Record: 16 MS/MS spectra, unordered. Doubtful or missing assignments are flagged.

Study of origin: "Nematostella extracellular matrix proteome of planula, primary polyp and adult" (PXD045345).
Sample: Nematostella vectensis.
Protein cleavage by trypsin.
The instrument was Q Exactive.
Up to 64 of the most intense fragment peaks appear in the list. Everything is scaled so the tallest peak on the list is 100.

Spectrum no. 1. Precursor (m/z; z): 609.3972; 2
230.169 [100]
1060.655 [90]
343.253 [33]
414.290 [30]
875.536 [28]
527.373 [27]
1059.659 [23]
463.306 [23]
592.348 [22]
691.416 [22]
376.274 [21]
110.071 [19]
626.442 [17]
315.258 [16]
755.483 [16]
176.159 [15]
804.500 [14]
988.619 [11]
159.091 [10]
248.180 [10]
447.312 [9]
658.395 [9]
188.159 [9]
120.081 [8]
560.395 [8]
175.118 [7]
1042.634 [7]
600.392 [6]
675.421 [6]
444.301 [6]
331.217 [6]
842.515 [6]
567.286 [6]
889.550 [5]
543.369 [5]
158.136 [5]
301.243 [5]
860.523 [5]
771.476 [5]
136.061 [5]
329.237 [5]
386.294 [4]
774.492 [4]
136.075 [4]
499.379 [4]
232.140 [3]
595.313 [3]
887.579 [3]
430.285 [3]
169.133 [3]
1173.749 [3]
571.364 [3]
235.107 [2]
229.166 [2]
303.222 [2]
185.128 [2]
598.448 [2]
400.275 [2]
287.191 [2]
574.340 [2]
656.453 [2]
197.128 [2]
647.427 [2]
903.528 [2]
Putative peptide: (+229.16)-TLVDIAK(+229.16)
Reliability: 0.85
Modifications: a TMT 6/10/11-plex tag on the N-terminus and a TMT 6/10/11-plex tag on K7; Precursor neutral mass: 1216.780 Da
Fragment assignments:
tag ion 230.17
a1 303.22
b1 331.22
y1 376.27
y2-NH3 430.29
b2 444.30
y2 447.31
b3 543.37
y3 560.40
precursor-H2O²⁺ 600.39
b4 658.40
y4 675.42
b5 771.48
y5 774.49
b6 842.52
y6 887.58

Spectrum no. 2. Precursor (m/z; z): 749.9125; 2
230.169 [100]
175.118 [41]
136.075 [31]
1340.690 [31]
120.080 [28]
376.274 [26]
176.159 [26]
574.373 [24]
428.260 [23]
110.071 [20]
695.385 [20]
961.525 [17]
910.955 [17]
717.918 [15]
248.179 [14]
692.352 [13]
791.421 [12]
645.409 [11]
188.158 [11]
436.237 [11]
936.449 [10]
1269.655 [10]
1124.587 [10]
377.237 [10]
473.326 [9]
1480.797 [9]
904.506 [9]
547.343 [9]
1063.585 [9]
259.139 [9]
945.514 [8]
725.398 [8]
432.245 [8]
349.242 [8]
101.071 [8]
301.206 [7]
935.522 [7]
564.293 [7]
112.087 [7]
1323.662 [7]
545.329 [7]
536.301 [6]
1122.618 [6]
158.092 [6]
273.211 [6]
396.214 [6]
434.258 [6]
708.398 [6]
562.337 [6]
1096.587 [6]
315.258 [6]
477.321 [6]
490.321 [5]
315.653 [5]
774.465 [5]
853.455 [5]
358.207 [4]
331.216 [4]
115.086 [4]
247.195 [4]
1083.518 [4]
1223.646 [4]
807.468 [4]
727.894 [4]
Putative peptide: unidentified
Precursor neutral mass: 1497.810 Da

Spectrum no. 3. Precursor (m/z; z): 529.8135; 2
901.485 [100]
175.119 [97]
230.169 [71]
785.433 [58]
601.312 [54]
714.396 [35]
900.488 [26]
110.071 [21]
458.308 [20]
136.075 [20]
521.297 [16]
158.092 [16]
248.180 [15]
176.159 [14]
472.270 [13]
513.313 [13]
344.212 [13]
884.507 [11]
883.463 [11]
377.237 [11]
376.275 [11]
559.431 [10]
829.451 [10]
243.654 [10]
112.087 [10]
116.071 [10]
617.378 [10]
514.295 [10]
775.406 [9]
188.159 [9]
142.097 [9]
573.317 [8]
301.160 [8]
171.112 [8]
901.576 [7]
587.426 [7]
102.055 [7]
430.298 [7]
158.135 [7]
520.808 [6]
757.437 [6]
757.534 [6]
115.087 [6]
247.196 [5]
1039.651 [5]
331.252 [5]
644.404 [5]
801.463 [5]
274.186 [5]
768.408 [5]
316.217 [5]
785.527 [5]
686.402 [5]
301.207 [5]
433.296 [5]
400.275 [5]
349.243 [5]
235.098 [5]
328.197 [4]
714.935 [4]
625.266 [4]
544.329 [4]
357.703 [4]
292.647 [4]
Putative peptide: (+229.16)-NQELAVR
Reliability: 0.90
Modifications: a TMT 6/10/11-plex tag on the N-terminus; Taxon: Nematostella vectensis; Precursor neutral mass: 1057.612 Da
Fragment assignments:
Imm-E 102.06
Imm-R-NH3 112.09
y1-NH3 158.09
y1 175.12
tag ion 230.17
y2 274.19
a1 316.22
y3-NH3 328.20
b1 344.21
y4 458.31
b2 472.27
precursor-H2O²⁺ 520.81
precursor-NH3²⁺ 521.30
a3 573.32
b3 601.31
a4 686.40
b4 714.40
a5 757.44
b5-NH3 768.41
b5 785.43
b6 884.51

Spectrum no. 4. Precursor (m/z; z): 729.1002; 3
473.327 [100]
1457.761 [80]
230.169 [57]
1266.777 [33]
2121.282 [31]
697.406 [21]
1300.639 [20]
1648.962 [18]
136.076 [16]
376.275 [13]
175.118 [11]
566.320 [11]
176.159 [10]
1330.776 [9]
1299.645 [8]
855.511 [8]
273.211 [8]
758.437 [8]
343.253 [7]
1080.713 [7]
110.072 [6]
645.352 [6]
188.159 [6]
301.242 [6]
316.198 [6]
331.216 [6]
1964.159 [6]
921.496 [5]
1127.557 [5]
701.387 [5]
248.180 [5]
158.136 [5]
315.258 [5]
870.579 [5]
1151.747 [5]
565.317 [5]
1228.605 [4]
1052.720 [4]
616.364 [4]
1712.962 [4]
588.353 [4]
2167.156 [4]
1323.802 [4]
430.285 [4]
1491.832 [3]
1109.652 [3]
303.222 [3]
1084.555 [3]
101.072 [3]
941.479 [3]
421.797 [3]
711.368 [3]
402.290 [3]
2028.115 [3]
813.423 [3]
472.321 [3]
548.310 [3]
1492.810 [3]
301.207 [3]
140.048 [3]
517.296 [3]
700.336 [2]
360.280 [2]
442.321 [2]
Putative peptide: (+229.16)-LSM(+15.99)K(+229.16)PLADGPLDPK(+229.16)
Reliability: 0.80
Precursor neutral mass: 2184.279 Da
Fragment assignments:
tag ion 230.17
a1 315.26
b1 343.25
y1 376.28
a2 402.29
b2 430.29
y2 473.33
y3 588.35
y6 855.51
b4-CH4SO 870.58
b6-CH4SO 1080.71
b7-CH4SO 1151.75
b8-CH4SO 1266.78
b9-CH4SO 1323.80
b8 1330.78
b12-CH4SO 1648.96
b12 1712.96

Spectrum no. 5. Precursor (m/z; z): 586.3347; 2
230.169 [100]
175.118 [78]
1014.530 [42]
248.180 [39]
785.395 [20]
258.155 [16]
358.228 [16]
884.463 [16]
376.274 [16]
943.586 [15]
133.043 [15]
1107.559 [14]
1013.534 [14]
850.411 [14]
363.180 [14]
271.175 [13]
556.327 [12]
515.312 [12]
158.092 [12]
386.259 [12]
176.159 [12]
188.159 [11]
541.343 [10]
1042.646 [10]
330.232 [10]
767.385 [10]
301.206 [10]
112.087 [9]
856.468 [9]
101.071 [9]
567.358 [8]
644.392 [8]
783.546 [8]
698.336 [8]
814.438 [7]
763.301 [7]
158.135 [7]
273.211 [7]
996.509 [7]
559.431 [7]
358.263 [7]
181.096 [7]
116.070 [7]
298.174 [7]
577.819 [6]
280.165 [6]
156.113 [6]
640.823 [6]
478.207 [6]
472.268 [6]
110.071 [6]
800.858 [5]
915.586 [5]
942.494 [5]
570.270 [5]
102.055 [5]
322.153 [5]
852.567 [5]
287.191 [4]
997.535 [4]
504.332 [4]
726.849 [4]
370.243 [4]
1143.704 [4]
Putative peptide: (+229.16)-QNDPTVLR
Reliability: 0.70
Precursor neutral mass: 1170.655 Da
Fragment assignments:
Imm-Q 101.07
Imm-R-NH3 112.09
y1-NH3 158.09
y1 175.12
tag ion 230.17
y2-NH3 271.18
internal PTV-H2O 280.17
internal PTV 298.17
a1 330.23
b1 358.23
y3-NH3 370.24
b2 472.27
y5-H2O 567.36
b3-NH3 570.27
precursor-NH3²⁺ 577.82
b5-H2O 767.39
b5 785.40
y7 814.44
a6 856.47
b6 884.46

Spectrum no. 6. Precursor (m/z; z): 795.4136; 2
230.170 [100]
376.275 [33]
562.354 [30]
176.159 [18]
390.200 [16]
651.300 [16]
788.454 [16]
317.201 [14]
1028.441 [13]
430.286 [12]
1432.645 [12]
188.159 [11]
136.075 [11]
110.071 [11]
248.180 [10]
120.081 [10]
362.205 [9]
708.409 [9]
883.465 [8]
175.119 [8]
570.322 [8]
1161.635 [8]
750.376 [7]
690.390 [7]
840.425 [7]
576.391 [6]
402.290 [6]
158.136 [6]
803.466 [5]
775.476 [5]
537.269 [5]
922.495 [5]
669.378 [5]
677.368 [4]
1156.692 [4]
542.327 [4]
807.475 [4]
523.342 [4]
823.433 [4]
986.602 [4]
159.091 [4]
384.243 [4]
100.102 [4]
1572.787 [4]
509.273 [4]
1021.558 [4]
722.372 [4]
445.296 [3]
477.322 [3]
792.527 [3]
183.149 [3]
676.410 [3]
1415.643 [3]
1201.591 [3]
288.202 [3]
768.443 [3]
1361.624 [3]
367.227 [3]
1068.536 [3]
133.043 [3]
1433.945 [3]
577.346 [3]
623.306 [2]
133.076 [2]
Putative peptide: (+229.16)-C(+57.02)FNVYDWK(+229.16)
Reliability: 0.90
Modifications: a TMT 6/10/11-plex tag on the N-terminus, carbamidomethylation on C1 and a TMT 6/10/11-plex tag on K8; Taxon: Nematostella vectensis; Precursor neutral mass: 1588.813 Da
Fragment assignments:
Imm-F 120.08
Imm-C(cam) 133.04
Imm-Y 136.08
Imm-W 159.09
tag ion 230.17
a1 362.21
y1 376.28
b1 390.20
a2 509.27
b2 537.27
y2 562.35
b4 750.38

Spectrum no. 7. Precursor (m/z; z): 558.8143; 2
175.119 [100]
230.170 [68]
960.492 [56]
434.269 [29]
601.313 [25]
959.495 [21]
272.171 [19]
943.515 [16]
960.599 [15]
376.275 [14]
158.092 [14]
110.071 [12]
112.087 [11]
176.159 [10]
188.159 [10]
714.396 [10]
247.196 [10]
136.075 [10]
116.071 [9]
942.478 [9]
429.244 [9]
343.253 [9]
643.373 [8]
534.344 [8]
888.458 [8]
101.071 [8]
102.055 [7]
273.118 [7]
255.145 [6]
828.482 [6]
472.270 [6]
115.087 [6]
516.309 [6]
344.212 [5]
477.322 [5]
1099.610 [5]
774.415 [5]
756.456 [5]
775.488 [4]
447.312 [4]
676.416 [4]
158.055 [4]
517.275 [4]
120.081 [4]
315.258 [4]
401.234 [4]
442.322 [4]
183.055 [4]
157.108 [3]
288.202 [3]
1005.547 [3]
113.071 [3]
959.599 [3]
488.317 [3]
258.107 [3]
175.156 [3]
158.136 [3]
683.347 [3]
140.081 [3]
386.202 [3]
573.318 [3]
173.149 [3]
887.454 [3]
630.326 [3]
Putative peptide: (+229.16)-NGAELLDR
Reliability: 0.75
Precursor neutral mass: 1115.614 Da
Fragment assignments:
Imm-E 102.06
Imm-R-NH3 112.09
y1-H2O 157.11
y1-NH3 158.09
y1 175.12
tag ion 230.17
internal GAE 258.11
y2-NH3 273.12
b1 344.21
y3-NH3 386.20
b2 401.23
b3 472.27
y4 516.31
a4 573.32
b4 601.31
b5 714.40

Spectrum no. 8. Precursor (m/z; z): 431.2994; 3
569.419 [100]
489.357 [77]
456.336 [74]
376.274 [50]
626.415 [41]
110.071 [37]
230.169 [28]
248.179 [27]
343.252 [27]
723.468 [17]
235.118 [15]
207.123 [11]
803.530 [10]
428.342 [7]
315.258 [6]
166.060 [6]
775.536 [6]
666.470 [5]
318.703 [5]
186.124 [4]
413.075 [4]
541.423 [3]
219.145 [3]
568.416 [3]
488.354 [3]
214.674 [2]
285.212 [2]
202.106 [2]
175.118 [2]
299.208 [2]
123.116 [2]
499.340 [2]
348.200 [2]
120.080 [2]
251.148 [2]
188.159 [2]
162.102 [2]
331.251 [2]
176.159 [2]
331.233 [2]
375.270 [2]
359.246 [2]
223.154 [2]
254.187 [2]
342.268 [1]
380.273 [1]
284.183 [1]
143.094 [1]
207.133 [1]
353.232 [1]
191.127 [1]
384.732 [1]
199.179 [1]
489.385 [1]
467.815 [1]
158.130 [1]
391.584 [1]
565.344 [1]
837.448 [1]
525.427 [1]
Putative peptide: (+229.16)-LILPHLK(+229.16)
Reliability: 0.80
Other possibilities: (+229.16)-ILLPHLK(+229.16) - 0.10
Mass alone cannot separate the I and L versions.
Precursor neutral mass: 1290.876 Da
Fragment assignments for the leading candidate:
Imm-H 110.07
internal PH-CO 207.12
internal HL-CO 223.15
tag ion 230.17
internal PH 235.12
internal HL 251.15
a1 315.26
b1 343.25
internal LPH 348.20
y1-NH3 359.25
y1 376.27
a2 428.34
b2 456.34
y2 489.36
a3 541.42
b3 569.42
y3 626.42
b4 666.47
y4 723.47
a5 775.54
b5 803.53

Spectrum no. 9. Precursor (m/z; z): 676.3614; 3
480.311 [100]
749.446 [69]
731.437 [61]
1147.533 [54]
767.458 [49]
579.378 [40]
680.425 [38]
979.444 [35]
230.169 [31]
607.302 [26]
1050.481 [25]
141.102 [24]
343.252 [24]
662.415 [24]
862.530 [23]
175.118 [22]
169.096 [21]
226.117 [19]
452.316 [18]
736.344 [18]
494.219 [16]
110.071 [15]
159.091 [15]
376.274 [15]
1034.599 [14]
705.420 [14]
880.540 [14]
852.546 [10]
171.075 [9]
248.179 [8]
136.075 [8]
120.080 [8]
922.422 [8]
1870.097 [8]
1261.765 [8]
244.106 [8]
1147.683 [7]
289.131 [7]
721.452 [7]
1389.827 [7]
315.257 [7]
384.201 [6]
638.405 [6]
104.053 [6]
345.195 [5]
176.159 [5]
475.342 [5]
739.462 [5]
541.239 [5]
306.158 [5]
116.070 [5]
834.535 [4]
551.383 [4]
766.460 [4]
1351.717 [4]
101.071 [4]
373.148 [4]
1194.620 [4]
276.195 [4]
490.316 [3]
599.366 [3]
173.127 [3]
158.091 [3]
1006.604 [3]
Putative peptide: (+229.16)-LHVTSLPAGWELGMMR
Reliability: 0.99
Modifications: a TMT 6/10/11-plex tag on the N-terminus; Taxon: Nematostella vectensis; Precursor neutral mass: 2026.062 Da
Fragment assignments:
Imm-M 104.05
Imm-H 110.07
internal PA-CO 141.10
y1-NH3 158.09
Imm-W 159.09
internal PA 169.10
y1 175.12
internal PAG 226.12
tag ion 230.17
internal GW 244.11
y2-NH3 289.13
y2 306.16
a1 315.26
b1 343.25
internal GWE 373.15
a2 452.32
b2 480.31
y4 494.22
internal PAGWE 541.24
a3 551.38
b3 579.38
y5 607.30
b4-H2O 662.42
b4 680.43
y6 736.34
a5 739.46
b5-H2O 749.45
b5 767.46
a6 852.55
b6-H2O 862.53
b6 880.54
y7 922.42
y8 979.44
y9 1050.48
y10 1147.53

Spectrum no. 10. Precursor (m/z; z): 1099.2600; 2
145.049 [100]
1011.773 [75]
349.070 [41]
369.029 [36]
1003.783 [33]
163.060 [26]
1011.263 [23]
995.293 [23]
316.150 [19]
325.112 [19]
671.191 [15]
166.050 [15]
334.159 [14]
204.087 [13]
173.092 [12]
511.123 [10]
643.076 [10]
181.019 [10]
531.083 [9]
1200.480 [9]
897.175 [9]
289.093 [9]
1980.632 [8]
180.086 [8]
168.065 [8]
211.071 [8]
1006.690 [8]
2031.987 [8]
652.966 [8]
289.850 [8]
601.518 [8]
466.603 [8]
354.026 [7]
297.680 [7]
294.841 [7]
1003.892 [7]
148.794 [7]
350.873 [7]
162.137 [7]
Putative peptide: none found
Precursor neutral mass: 2196.505 Da

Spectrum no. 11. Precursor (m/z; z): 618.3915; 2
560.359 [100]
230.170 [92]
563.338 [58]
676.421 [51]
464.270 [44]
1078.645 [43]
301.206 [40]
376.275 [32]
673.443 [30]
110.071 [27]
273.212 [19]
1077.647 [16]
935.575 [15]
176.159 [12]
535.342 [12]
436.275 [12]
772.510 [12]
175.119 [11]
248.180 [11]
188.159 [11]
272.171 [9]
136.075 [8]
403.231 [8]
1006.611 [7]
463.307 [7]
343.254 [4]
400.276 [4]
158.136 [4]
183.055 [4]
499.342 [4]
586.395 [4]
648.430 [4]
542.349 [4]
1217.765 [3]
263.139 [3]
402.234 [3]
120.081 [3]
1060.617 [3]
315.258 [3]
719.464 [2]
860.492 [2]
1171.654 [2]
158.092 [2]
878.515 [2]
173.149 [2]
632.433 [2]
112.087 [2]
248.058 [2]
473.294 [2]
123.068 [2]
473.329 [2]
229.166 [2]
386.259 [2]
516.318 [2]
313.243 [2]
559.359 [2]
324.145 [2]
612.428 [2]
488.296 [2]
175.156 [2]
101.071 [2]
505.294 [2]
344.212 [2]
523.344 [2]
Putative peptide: (+229.16)-AYVLPSK(+229.16)
Reliability: 0.95
Modifications: a TMT 6/10/11-plex tag on the N-terminus and a TMT 6/10/11-plex tag on K7; Taxon: Nematostella vectensis; Precursor neutral mass: 1234.768 Da
Fragment assignments:
Imm-Y 136.08
tag ion 230.17
internal YV 263.14
a1 273.21
b1 301.21
y1 376.28
a2 436.28
y2 463.31
b2 464.27
a3 535.34
y3-H2O 542.35
y3 560.36
b3 563.34
a4 648.43
y4 673.44
b4 676.42
y5 772.51
y6 935.58

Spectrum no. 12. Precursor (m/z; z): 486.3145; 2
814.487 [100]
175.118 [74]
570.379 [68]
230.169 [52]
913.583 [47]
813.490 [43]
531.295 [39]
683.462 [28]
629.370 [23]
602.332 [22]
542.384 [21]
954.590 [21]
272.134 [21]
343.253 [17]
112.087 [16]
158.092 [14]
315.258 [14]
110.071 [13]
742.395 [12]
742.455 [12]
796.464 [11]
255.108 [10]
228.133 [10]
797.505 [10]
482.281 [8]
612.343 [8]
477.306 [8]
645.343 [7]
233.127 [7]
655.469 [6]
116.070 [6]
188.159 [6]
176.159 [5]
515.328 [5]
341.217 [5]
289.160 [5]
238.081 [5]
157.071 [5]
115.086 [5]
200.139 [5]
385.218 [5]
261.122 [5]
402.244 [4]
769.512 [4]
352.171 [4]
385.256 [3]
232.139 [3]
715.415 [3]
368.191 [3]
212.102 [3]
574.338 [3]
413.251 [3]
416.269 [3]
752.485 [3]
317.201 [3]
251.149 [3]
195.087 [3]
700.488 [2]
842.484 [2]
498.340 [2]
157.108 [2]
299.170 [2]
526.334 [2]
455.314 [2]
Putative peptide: (+229.16)-VAGLLGGR
Reliability: 0.75
Precursor neutral mass: 970.614 Da
Fragment assignments:
Imm-R-NH3 112.09
y1-H2O 157.11
y1-NH3 158.09
y1 175.12
internal LGG 228.13
tag ion 230.17
y2 232.14
y3-NH3 272.13
y3 289.16
internal GLLG 341.22
y4-NH3 385.22
y4 402.24
precursor-H2O²⁺ 477.31
y5 515.33
a4 542.38
b4 570.38
a5 655.47
b5 683.46
a7 769.51
b7 797.51

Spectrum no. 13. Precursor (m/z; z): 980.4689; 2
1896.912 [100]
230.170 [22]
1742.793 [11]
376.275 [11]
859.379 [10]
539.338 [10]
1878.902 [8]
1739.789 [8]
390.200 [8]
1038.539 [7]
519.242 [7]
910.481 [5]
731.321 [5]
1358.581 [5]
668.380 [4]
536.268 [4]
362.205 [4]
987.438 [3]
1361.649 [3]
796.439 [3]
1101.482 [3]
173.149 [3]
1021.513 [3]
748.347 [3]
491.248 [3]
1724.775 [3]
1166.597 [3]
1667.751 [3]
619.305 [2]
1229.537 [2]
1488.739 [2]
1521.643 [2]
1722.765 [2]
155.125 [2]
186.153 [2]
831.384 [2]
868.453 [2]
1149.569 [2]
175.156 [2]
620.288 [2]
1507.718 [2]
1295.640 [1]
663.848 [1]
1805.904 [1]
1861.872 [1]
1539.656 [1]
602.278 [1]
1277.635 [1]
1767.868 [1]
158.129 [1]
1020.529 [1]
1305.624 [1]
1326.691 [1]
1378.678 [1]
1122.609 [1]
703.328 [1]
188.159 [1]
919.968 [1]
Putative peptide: none found
Precursor neutral mass: 1958.923 Da

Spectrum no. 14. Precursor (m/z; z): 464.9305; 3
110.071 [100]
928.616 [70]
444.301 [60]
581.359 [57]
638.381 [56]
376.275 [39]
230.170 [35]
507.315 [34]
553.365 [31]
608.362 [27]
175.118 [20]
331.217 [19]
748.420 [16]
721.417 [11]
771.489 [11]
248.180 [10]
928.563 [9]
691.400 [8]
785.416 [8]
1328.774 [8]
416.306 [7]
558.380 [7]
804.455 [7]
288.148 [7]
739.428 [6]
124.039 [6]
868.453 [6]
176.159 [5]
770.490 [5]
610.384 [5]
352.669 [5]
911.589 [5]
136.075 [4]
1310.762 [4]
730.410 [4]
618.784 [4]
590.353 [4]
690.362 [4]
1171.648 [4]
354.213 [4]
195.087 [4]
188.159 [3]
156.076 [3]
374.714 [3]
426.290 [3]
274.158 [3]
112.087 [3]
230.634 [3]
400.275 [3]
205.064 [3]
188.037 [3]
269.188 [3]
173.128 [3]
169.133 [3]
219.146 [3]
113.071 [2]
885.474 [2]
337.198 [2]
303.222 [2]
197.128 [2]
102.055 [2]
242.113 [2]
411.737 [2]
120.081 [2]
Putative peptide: (+229.16)-TLHGM(+15.99)TMK(+229.16)
Reliability: 0.98
Modifications: a TMT 6/10/11-plex tag on the N-terminus, oxidation on M5 and a TMT 6/10/11-plex tag on K8; Taxon: Nematostella vectensis; Precursor neutral mass: 1391.770 Da
Fragment assignments:
Imm-H 110.07
internal HG 195.09
internal GM(+15.99) 205.06
tag ion 230.17
a1 303.22
b1 331.22
y1 376.28
a2 416.31
b2-H2O 426.29
b2 444.30
y2 507.32
a3 553.37
b3 581.36
y3-H2O 590.35
y3 608.36
a4 610.38
b4 638.38
y4-CH4SO 691.40
b5-CH4SO 721.42
y5-CH4SO 748.42
b5 785.42
b6-H2O 868.45
y6-CH4SO 885.47

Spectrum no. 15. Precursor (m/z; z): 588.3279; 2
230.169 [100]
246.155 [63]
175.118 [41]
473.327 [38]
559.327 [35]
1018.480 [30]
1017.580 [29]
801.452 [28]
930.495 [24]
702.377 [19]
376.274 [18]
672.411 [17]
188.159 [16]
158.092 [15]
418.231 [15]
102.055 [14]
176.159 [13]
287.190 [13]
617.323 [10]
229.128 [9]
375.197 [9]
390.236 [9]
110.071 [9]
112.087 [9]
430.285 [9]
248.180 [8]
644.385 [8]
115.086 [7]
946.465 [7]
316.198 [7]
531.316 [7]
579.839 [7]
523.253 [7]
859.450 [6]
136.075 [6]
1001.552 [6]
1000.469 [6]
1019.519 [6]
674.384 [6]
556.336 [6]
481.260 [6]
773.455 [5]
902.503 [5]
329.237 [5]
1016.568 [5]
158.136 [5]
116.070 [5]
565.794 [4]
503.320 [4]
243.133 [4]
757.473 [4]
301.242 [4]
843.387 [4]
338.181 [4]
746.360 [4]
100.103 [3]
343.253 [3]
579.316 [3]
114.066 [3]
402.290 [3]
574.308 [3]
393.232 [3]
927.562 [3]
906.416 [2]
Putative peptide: (+229.16)-ISELEEAR
Reliability: 0.40
Other possibilities: (+229.16)-ISELEAER - 0.30
These differ by one swap of neighbours.
Precursor neutral mass: 1174.641 Da
Fragment assignments for the leading candidate:
Imm-E 102.06
Imm-R-NH3 112.09
y1-NH3 158.09
y1 175.12
y2-NH3 229.13
tag ion 230.17
y2 246.16
b1 343.25
y3 375.20
a2 402.29
b2 430.29
b3 559.33
precursor-H2O²⁺ 579.32
y5 617.32
b4 672.41
y6 746.36
a5 773.46
b5 801.45
a6 902.50
b6 930.50

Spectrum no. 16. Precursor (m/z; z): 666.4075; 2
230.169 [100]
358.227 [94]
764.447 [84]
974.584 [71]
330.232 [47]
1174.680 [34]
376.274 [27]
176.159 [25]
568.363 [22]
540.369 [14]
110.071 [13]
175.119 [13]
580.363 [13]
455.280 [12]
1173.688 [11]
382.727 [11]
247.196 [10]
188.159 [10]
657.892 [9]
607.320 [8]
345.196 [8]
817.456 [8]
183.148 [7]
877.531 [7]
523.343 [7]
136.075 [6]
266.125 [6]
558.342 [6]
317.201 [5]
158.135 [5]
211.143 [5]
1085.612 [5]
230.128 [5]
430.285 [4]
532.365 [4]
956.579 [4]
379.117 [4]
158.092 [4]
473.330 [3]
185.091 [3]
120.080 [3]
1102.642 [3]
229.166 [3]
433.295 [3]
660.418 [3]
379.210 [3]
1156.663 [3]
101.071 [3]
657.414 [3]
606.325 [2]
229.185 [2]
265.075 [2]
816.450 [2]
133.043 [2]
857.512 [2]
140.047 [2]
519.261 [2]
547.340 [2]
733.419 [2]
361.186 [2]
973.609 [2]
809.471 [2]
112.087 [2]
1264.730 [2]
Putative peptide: (+229.16)-QPLPSGFK(+229.16)
Reliability: 0.80
Precursor neutral mass: 1330.800 Da
Fragment assignments:
Imm-Q 101.07
Imm-F 120.08
internal PL-CO 183.15
internal PS 185.09
internal PL 211.14
tag ion 230.17
a1 330.23
b1 358.23
y1 376.27
y5²⁺ 382.73
b2 455.28
y2 523.34
a3 540.37
b3 568.36
y3 580.36
precursor-NH3²⁺ 657.89
y5 764.45
b6 809.47
y6 877.53
y7-H2O 956.58
y7 974.58